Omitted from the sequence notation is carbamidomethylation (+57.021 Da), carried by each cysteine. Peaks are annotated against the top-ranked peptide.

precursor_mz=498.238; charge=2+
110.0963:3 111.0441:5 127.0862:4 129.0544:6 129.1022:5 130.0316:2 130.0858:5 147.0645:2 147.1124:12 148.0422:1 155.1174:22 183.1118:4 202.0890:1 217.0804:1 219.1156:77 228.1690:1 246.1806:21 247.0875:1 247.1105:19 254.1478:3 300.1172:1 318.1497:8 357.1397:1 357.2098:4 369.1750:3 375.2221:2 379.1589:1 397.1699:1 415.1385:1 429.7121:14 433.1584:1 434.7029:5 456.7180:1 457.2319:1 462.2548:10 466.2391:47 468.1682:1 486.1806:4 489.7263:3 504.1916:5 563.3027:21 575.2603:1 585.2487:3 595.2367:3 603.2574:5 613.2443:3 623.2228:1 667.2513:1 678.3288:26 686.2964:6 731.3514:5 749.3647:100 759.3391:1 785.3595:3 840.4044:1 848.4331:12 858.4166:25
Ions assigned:
- 147.1124: y1
- 246.1806: y2
- 375.2221: y3
- 462.2548: y4
- 563.3027: y5
- 678.3288: y6
- 749.3647: y7
- 848.4331: y8
- 247.1105: b2
- 318.1497: b3
- 129.1022: y1-18
- 130.0858: y1-17
- 228.1690: y2-18
- 357.2098: y3-18
- 731.3514: y7-18
- 183.1118: b2-64
- 254.1478: b3-64
- 369.1750: b4-64
- 686.2964: b7-64
- 219.1156: a2
- 466.2391: p-64(2+)
- 489.7263: p-17(2+)
- 217.0804: internal DT
- 433.1584: internal DTSE
Call: M[+15.9949]VADTSEVK (prob. 99%)
Chemical formula: C40H70N10O17S; Calculated monoisotopic mass: 994.4641 Da; Source protein: Putative nucleotidyltransferase MAB21L1 (MAB21L1, Q13394); Order not shown by the fragments: none

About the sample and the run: The sample is from Homo sapiens. Proteins were proteolysed with trypsin. Fragmented by HCD.